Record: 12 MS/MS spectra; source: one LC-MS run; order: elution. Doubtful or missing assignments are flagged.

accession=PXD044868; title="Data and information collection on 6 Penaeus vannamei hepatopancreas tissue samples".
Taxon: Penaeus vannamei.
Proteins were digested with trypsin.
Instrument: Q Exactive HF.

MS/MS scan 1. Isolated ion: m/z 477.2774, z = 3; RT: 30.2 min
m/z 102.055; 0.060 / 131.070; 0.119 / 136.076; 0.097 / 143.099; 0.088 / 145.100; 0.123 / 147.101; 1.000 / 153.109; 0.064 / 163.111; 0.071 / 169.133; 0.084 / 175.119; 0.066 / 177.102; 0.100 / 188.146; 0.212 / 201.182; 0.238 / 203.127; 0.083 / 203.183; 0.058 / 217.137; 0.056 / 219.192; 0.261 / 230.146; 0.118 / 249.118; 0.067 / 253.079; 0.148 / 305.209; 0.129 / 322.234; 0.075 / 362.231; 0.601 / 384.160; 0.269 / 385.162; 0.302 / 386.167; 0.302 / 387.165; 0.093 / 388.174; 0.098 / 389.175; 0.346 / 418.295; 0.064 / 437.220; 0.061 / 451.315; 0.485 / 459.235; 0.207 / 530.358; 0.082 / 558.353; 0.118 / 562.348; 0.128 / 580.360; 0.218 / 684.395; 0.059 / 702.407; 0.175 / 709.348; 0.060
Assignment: (itraq8)-GPVSGFEK(itraq8) with an M+1 precursor
Posterior probability: 90%
Lower-ranked matches: n/a
Intensity explained: 29% | Observed mass: 1428.810 Da (M+1 peak) | Residues the ladder does not order: P2-V3, S4-G5
Peak identities: 451.315 -> y1; 580.360 -> y2; 362.231 -> b1; 558.353 -> b3; 702.407 -> b5; 562.348 -> y2-H2O; 684.395 -> b5-H2O; 530.358 -> a3; 102.055 -> Imm-E; 305.209 -> tag ion

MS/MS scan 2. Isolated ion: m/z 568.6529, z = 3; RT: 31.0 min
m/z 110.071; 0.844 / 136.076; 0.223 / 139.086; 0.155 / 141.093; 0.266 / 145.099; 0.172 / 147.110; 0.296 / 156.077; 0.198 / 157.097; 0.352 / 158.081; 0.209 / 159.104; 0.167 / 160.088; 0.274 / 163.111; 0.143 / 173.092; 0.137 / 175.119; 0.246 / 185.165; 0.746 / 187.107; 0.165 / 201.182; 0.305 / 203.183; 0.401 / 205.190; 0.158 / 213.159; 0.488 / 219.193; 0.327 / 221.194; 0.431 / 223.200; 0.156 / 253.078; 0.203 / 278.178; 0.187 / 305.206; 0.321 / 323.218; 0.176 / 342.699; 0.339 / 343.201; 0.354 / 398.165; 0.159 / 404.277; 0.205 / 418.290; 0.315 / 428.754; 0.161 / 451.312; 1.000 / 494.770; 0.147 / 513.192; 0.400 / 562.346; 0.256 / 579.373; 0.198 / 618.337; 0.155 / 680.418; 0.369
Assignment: VILSPANDDVTQK(itraq8)
Posterior probability: 70%
Lower-ranked matches: other (prob. 30%)
Observed mass: 1702.937 Da
Peak identities: 451.312 -> y1; 579.373 -> y2; 680.418 -> y3; 213.159 -> b2; 562.346 -> y2-NH3; 185.165 -> a2; 398.165 -> internal-PAND; 513.192 -> internal-PANDD

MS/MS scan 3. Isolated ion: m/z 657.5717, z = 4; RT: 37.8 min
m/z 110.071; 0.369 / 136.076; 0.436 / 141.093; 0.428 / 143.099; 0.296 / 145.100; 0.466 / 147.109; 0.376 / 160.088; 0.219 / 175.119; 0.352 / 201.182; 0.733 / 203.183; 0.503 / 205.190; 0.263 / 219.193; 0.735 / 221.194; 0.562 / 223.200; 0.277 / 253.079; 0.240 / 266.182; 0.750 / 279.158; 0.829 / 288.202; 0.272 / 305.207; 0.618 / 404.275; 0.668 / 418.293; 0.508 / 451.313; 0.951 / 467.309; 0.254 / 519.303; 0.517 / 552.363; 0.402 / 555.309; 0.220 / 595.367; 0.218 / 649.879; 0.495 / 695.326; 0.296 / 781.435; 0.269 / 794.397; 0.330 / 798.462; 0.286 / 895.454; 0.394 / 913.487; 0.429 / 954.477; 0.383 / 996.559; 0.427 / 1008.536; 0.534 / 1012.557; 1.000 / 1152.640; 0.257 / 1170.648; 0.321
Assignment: (itraq8)-GM(ox)EGVFN(deam)DYGQQDEALTK(itraq8)
Posterior probability: 40%
Lower-ranked matches: (itraq8)-GM(ox)EGVFNDYGQQ(deam)DEALTK(itraq8) (prob. 10%); (itraq8)-GM(ox)EGVFNDYGQ(deam)QDEALTK(itraq8) (prob. 5%); other (prob. 45%)
Observed mass: 2626.258 Da
Peak identities (first sequence): 451.313 -> y1; 552.363 -> y2; 695.326 -> b4; 794.397 -> b5; 136.076 -> Imm-Y

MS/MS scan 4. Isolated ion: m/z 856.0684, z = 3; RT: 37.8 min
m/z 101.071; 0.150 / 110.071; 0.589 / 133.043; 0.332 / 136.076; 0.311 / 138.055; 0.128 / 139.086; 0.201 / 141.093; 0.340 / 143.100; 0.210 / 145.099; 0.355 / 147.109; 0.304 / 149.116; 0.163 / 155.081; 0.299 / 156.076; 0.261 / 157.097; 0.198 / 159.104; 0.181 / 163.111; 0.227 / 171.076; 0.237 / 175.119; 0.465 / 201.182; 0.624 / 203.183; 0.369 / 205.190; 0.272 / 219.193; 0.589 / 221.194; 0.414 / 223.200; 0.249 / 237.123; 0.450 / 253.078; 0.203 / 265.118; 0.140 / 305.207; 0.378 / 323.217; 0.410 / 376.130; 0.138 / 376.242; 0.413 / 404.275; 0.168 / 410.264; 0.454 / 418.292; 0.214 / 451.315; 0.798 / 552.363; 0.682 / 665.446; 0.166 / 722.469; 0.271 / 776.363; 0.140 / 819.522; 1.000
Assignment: TYDNDC(cam)SFQAAVC(cam)TNPGLTK(itraq8)
Posterior probability: 90%
Lower-ranked matches: n/a
Intensity explained: 36% | Species: Penaeus vannamei | Observed mass: 2565.183 Da | Residues the ladder does not order: T1-Y2, D3-N15
Peak identities: 451.315 -> y1; 552.363 -> y2; 665.446 -> y3; 722.469 -> y4; 819.522 -> y5; 410.264 -> y5^2+; 265.118 -> b2; 237.123 -> a2; 376.130 -> internal-C(cam)TN; 101.071 -> Imm-Q; 133.043 -> Imm-C(cam); 136.076 -> Imm-Y

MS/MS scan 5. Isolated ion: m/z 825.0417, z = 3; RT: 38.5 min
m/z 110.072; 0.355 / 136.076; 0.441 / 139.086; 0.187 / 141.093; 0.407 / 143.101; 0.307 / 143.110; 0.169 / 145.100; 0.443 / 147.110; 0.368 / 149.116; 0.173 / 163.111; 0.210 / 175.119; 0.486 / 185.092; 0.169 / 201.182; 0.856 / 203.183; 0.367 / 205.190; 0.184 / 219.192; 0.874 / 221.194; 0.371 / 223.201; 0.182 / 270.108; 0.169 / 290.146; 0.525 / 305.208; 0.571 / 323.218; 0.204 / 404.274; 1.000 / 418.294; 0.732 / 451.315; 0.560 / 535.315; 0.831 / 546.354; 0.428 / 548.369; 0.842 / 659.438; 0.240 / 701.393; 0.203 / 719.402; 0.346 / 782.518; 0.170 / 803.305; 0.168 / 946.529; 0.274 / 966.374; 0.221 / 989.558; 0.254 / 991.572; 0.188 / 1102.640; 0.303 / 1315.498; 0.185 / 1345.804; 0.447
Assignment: (itraq8)-VMPSINPDGYEYC(cam)HTDDR
Posterior probability: 99%
Lower-ranked matches: n/a
Intensity explained: 34% | Species: Penaeus vannamei | Observed mass: 2472.103 Da | Residues the ladder does not order: P3-S4, I5-N6, P7-D8, G9-E11, C13-D16
Peak identities: 175.119 -> y1; 290.146 -> y2; 803.305 -> y6; 966.374 -> y7; 1315.498 -> y10; 404.274 -> b1; 535.315 -> b2; 719.402 -> b4; 946.529 -> b6; 701.393 -> b4-H2O; 270.108 -> internal-PDG; 110.072 -> Imm-H; 136.076 -> Imm-Y

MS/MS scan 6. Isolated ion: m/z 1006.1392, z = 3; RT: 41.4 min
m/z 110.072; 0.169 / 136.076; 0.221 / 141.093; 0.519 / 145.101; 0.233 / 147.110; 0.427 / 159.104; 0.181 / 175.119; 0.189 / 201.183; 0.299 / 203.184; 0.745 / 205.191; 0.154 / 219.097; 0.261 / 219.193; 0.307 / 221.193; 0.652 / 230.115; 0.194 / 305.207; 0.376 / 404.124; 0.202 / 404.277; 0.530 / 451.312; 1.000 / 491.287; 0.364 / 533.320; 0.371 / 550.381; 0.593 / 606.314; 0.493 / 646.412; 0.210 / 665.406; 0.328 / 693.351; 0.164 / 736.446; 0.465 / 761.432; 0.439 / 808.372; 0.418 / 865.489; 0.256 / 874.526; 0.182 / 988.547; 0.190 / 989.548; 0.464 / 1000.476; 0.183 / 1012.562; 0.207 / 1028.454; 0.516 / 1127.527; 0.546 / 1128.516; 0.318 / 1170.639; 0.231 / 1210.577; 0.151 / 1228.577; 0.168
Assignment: (itraq8)-WDSN(deam)GYVTQC(cam)DQSGTFEADVK(itraq8)
Posterior probability: 98%
Lower-ranked matches: n/a
Intensity explained: 45% | Species: Penaeus vannamei | Observed mass: 3015.396 Da | Residues the ladder does not order: G5-Y6, Q9-S13, G14-T15
Peak identities: 451.312 -> y1; 550.381 -> y2; 665.406 -> y3; 736.446 -> y4; 865.489 -> y5; 1012.562 -> y6; 1170.639 -> y8; 491.287 -> b1; 606.314 -> b2; 693.351 -> b3; 808.372 -> b4; 1028.454 -> b6; 1127.527 -> b7; 1228.577 -> b8; 1210.577 -> b8-H2O; 1000.476 -> parent-NH3^3+; 136.076 -> Imm-Y

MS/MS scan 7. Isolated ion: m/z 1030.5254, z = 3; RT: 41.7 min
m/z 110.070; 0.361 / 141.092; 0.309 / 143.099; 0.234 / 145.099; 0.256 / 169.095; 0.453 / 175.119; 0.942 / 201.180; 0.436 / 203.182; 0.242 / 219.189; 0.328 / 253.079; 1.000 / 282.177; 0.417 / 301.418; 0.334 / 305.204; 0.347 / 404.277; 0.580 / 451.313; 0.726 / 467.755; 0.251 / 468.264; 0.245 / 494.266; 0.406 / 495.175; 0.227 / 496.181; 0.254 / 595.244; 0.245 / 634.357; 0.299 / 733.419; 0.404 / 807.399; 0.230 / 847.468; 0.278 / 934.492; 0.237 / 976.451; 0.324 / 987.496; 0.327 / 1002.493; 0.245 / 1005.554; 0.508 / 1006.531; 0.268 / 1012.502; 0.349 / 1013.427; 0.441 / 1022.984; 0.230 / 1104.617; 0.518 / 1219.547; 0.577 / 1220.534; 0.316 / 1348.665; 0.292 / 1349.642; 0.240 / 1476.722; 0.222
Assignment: (itraq8)-VTEVNSAVEDQPALIN(deam)QSC(cam)YDK(itraq8)
Posterior probability: 70%
Lower-ranked matches: (itraq8)-VTEVNSAVEDQPALINQ(deam)SC(cam)YDK(itraq8) (prob. 20%)
Species: Penaeus vannamei | Observed mass: 3088.554 Da
Peak identities (first sequence): 451.313 -> y1; 976.451 -> y5; 1219.547 -> y7; 807.399 -> y11^2+; 404.277 -> b1; 634.357 -> b3; 733.419 -> b4; 847.468 -> b5; 934.492 -> b6; 1005.554 -> b7; 1104.617 -> b8; 1348.665 -> b10; 1476.722 -> b11; 282.177 -> internal-PAL

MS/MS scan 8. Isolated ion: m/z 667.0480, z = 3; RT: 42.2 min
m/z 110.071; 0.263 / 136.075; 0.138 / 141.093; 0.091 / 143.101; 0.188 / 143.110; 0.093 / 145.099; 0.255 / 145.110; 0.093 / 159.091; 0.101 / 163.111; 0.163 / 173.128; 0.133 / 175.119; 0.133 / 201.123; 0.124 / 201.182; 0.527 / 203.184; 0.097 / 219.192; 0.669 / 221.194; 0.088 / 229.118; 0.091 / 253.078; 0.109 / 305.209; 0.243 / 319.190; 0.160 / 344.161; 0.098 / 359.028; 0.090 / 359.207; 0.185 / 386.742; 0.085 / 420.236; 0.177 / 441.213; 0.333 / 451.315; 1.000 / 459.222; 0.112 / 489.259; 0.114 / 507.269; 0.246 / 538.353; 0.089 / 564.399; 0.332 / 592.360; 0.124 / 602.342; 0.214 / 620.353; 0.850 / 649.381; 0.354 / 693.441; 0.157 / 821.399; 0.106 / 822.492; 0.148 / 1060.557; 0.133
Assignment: unknown
Observed mass: 1998.122 Da

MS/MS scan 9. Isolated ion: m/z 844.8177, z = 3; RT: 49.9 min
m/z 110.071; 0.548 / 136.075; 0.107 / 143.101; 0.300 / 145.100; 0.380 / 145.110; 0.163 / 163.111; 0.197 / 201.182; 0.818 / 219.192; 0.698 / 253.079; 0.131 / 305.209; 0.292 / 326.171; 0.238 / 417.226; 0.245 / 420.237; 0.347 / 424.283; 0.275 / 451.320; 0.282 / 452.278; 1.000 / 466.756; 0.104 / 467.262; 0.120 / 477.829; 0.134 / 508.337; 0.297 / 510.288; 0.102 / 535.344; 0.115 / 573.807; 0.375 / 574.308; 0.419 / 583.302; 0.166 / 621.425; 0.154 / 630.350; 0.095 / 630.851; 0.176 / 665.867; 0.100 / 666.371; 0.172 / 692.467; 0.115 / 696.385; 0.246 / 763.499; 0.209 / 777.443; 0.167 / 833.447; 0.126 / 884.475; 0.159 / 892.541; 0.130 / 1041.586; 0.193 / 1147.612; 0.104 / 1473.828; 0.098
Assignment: (itraq8)-DYIHVVDLALGHEAALGK(itraq8) with an M+3 precursor
Posterior probability: 99%
Lower-ranked matches: n/a
Intensity explained: 45% | Species: Penaeus vannamei | Observed mass: 2531.431 Da (M+3 peak) | Residues the ladder does not order: V6-D7, L10-H12
Peak identities: 451.320 -> y1; 508.337 -> y2; 621.425 -> y3; 692.467 -> y4; 763.499 -> y5; 892.541 -> y6; 420.237 -> b1; 583.302 -> b2; 696.385 -> b3; 833.447 -> b4; 417.226 -> b4^2+; 466.756 -> b5^2+; 573.807 -> b7^2+; 630.350 -> b8^2+; 665.867 -> b9^2+; 110.071 -> Imm-H; 136.075 -> Imm-Y; 467.262 -> b5^2+ isotope; 574.308 -> b7^2+ isotope; 630.851 -> b8^2+ isotope; 666.371 -> b9^2+ isotope

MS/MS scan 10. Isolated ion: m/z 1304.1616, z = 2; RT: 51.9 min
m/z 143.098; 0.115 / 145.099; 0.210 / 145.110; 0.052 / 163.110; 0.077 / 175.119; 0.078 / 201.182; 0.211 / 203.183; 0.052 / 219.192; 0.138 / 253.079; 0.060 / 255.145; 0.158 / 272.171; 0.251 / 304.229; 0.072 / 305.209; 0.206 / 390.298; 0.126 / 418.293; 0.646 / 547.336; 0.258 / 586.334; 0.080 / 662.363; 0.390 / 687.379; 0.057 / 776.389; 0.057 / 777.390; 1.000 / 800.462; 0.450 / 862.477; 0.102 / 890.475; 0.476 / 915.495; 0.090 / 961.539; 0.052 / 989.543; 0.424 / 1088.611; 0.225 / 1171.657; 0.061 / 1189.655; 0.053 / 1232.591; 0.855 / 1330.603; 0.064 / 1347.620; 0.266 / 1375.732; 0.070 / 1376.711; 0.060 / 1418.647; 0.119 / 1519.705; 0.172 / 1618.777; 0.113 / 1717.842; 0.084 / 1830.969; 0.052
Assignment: (itraq8)-IEDDIVVTAN(deam)GMEDLTGGSIPR
Posterior probability: 99%
Lower-ranked matches: n/a
Intensity explained: 83% | Species: Penaeus vannamei | Observed mass: 2606.309 Da | Residues the ladder does not order: G11-E13, G17-I20
Peak identities: 175.119 -> y1; 272.171 -> y2; 586.334 -> y6; 687.379 -> y7; 800.462 -> y8; 915.495 -> y9; 1232.591 -> y12; 1347.620 -> y13; 1418.647 -> y14; 1519.705 -> y15; 1618.777 -> y16; 1717.842 -> y17; 418.293 -> b1; 547.336 -> b2; 662.363 -> b3; 777.390 -> b4; 890.475 -> b5; 989.543 -> b6; 1088.611 -> b7; 1189.655 -> b8; 1375.732 -> b10; 255.145 -> y2-NH3; 1330.603 -> y13-NH3; 1171.657 -> b8-H2O; 390.298 -> a1; 862.477 -> a5

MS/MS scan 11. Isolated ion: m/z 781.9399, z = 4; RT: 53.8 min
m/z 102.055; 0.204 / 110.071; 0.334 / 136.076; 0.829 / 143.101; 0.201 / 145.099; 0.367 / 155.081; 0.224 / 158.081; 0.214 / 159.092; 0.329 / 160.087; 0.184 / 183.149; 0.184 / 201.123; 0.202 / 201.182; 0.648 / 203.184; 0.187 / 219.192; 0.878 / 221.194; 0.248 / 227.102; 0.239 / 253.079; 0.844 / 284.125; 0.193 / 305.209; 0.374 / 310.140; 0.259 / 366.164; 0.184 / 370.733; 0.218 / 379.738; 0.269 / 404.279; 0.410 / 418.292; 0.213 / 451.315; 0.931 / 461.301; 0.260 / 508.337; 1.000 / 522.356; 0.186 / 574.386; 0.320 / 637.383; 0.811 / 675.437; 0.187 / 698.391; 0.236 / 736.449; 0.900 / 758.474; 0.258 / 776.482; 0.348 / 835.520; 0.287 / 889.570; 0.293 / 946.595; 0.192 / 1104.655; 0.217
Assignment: (itraq8)-VGITTIGTGPETIEGPLYNAVVEGK(itraq8) with an M+1 precursor
Posterior probability: 95%
Lower-ranked matches: (itraq8)-VGITTIGTGPETIEGPLYN(deam)AVVEGK(itraq8) (prob. 5%)
Intensity explained: 55% | Species: Penaeus vannamei | Observed mass: 3123.730 Da (M+1 peak) | Residues the ladder does not order: T8-G9, P10-A20
Peak identities (first sequence): 451.315 -> y1; 508.337 -> y2; 637.383 -> y3; 736.449 -> y4; 835.520 -> y5; 404.279 -> b1; 461.301 -> b2; 574.386 -> b3; 675.437 -> b4; 776.482 -> b5; 889.570 -> b6; 946.595 -> b7; 1104.655 -> b9; 758.474 -> b5-H2O; 155.081 -> internal-GP; 227.102 -> internal-PE; 284.125 -> internal-GPE; 102.055 -> Imm-E; 136.076 -> Imm-Y

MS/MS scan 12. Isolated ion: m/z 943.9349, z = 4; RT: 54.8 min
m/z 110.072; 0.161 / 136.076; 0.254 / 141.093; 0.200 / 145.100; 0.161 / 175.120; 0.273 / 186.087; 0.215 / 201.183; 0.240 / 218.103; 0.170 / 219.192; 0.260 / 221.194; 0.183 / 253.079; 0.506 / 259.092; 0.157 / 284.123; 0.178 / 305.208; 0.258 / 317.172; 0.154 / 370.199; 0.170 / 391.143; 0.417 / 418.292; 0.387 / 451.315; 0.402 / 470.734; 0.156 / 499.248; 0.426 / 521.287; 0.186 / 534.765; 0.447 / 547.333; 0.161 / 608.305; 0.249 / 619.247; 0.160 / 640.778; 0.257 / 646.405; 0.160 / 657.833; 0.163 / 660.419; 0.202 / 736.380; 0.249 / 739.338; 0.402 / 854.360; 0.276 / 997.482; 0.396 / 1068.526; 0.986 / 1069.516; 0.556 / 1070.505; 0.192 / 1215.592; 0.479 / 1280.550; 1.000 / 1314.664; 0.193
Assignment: (itraq8)-TDTNFGGAFVVDSIMNFNQEPNSQDSSENFR with an M+1 precursor
Posterior probability: 75%
Lower-ranked matches: (itraq8)-TDTNFGGAFVVDSIMN(deam)FNQEPNSQDSSENFR (prob. 5%); (itraq8)-TDTNFGGAFVVDSIMNFN(deam)QEPNSQDSSENFR (prob. 5%)
Species: Penaeus vannamei | Observed mass: 3771.710 Da (M+1 peak)
Peak identities (first sequence): 175.120 -> y1; 739.338 -> y6; 854.360 -> y7; 1280.550 -> y11; 640.778 -> y11^2+; 521.287 -> b2; 736.380 -> b4; 997.482 -> b7; 1068.526 -> b8; 1215.592 -> b9; 1314.664 -> b10; 186.087 -> internal-GGA